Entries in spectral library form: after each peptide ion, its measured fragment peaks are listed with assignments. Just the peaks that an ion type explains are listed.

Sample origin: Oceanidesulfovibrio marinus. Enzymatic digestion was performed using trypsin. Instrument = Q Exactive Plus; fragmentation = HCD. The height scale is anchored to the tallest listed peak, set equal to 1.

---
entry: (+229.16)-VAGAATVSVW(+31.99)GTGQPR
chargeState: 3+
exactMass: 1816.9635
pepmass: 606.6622
mass_to_charge: [175.1187, 230.1699, 272.1712, 457.2509, 528.3333, 599.3710, 615.3200, 682.4077, 700.4183, 816.3646, 833.3896, 868.5092, 932.4573, 1019.4904]
I: [0.34, 0.57, 0.88, 0.45, 0.67, 0.99, 1.00, 0.81, 0.93, 0.27, 0.83, 0.42, 0.32, 0.64]
annotation: ["y1", "intact tag", "y2", "y4", "b4", "b5", "y6", "b6-H2O", "b6", "y7-NH3", "y7", "b8-H2O", "y8", "y9"]
Conf.: 0.90

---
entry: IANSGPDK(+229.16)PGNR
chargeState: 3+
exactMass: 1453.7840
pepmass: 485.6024
mass_to_charge: [112.0870, 157.1333, 158.0923, 174.0872, 175.1188, 185.1282, 186.0872, 202.0817, 222.1217, 230.1698, 299.1707, 400.7497, 426.2082, 443.2352, 458.2623, 506.7897, 535.3004, 569.8114, 578.8168, 626.8315, 627.3240, 635.8380, 662.3509, 662.8445, 671.3564]
I: [0.05, 0.71, 0.04, 0.06, 0.19, 0.51, 0.06, 0.11, 0.05, 0.21, 0.07, 1.00, 0.06, 0.35, 0.04, 0.39, 0.53, 0.04, 0.51, 0.08, 0.22, 0.99, 0.06, 0.21, 0.74]
annotation: ["Imm-R-NH3", "a2", "y1-NH3", "int. NS-CO", "y1", "b2", "int. AN", "int. NS", "y4²⁺", "intact tag", "b3", "y5²⁺", "y4-NH3", "y4", "y6²⁺", "b8²⁺", "y8²⁺", "y9-H2O²⁺", "y9²⁺", "y10-H2O²⁺", "y10-NH3²⁺", "y10²⁺", "y11-H2O²⁺", "y11-NH3²⁺", "y11²⁺"]
Conf.: 0.99